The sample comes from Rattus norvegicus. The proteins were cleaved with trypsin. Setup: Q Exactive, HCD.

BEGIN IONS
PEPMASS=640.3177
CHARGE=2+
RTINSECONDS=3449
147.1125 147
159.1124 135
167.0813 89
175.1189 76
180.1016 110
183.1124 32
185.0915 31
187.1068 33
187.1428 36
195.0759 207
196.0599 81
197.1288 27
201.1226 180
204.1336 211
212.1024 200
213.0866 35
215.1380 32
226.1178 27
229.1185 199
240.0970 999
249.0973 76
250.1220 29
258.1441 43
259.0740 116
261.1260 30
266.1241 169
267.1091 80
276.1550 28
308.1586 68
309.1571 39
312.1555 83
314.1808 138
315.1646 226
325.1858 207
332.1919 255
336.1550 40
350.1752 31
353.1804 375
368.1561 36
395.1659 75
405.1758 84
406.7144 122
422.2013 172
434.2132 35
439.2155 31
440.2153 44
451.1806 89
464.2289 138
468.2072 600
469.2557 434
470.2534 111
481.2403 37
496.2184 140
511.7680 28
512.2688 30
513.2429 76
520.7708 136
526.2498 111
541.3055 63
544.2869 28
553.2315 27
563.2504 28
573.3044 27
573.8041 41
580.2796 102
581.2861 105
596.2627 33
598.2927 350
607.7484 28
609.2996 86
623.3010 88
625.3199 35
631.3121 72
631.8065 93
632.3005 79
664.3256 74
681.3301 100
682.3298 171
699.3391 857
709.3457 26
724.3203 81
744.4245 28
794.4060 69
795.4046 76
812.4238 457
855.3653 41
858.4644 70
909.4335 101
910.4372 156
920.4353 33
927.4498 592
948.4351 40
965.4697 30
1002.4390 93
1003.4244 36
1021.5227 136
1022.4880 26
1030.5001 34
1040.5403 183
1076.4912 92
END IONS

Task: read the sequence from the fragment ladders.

Converting the precursor at m/z 640.3177 (2+) to neutral mass gives 1278.621 Da.

Reading the y ions from the C-terminus, with water plus a proton (19.018) as the start:
y1 147.1125: +128.0947 = K
y2 204.1336: +57.0211 = G
y3 332.1919: +128.0583 = Q
y5 598.2927: +266.1008 = a gap consistent with E + H
y6 699.3391: +101.0464 = T
y7 812.4238: +113.0847 = L/I
y8 927.4498: +115.0260 = D
y9 1040.5403: +113.0905 = L/I
From the end of the y ladder to the whole peptide (MH+): 239.09 = a gap, left open

b fragments, read from the N-terminus, starting with one proton (1.007):
b 240.0970: +239.0897 = a gap, left open
b 353.1804: +113.0834 = L/I
b 468.2072: +115.0268 = D
b 581.2861: +113.0789 = L/I
b 948.4351: +367.1490 = a gap, left open
b 1076.4912: +128.0561 = Q
Step from the last b ion to MH+ less water: 185.13 = a gap consistent with G + K

What the steps support is (239.0897 Da)LDLT(266.1008 Da)QGK; they leave the rest open. Any L could be I.

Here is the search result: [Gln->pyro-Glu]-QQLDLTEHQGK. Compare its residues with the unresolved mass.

[Gln->pyro-Glu]-QQ accounts for the 239.0897 gap (calc. 239.091).
EH accounts for the 266.1008 gap (calc. 266.102).
The whole peptide comes to 1278.620 Da, against 1278.621 measured.

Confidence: firm, 99%
Interpreted peaks: 147.1125 = y(1), 204.1336 = y(2), 332.1919 = y(3), 598.2927 = y(5), 699.3391 = y(6), 350.1752 = y(6)(2+), 812.4238 = y(7), 406.7144 = y(7)(2+), 927.4498 = y(8), 464.2289 = y(8)(2+), 1040.5403 = y(9), 520.7708 = y(9)(2+), 240.0970 = b(2), 353.1804 = b(3), 468.2072 = b(4), 581.2861 = b(5), 948.4351 = b(8), 1076.4912 = b(9), 187.1068 = y(2)-NH3, 314.1808 = y(3)-H2O, 315.1646 = y(3)-NH3, 580.2796 = y(5)-H2O, 681.3301 = y(6)-H2O, 794.4060 = y(7)-H2O, 795.4046 = y(7)-NH3, 909.4335 = y(8)-H2O, 511.7680 = y(9)-H2O(2+), 336.1550 = b(3)-NH3, 451.1806 = b(4)-NH3, 664.3256 = b(6)-H2O, 212.1024 = a(2), 325.1858 = a(3), 440.2153 = a(4), 631.3121 = precursor-H2O(2+), 631.8065 = precursor-NH3(2+), 187.1428 = LT-CO internal, 197.1288 = LT-H2O internal, 201.1226 = LD-CO internal, 215.1380 = LT internal, 229.1185 = LD internal, 249.0973 = EH-H2O internal, 266.1241 = HQ internal, 267.1091 = EH internal, 368.1561 = TEH internal, 395.1659 = EHQ internal, 481.2403 = LTEH internal, 512.2688 = y(9)-H2O(2+) M+1